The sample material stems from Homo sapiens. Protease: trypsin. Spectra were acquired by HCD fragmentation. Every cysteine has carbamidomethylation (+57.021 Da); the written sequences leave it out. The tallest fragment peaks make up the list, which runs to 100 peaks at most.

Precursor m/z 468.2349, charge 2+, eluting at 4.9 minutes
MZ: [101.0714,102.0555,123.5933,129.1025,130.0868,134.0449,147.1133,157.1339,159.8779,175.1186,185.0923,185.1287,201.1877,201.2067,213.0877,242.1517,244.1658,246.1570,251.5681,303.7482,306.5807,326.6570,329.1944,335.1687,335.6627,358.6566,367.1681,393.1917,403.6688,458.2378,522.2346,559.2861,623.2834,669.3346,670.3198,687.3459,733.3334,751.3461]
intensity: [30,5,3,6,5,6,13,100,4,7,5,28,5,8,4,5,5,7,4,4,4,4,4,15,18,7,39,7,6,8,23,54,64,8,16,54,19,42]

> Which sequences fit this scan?
#1 ALQTEM(ox)AR 0.99

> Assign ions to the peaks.
101.0714 immonium Q | 102.0555 immonium E | 157.1339 a2 | 175.1186 y1 | 185.1287 b2 | 242.1517 int. LQ | 246.1570 y2 | 329.1944 y3-CH4SO | 367.1681 y6-H2O^2+ | 393.1917 y3 | 458.2378 y4-CH4SO | 522.2346 y4 | 559.2861 y5-CH4SO | 623.2834 y5 | 687.3459 y6-CH4SO | 733.3334 y6-H2O | 751.3461 y6

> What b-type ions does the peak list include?
b2.

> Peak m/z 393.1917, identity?
At m/z 393.1917: y3, corresponding to the last 3 residues (MAR), charge 1+.

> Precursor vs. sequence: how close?
The calculated m/z comes out at 468.2344, for an error of +1.1 ppm.

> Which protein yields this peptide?
Mannose-binding protein C (MBL2, P11226), residues 114 to 121.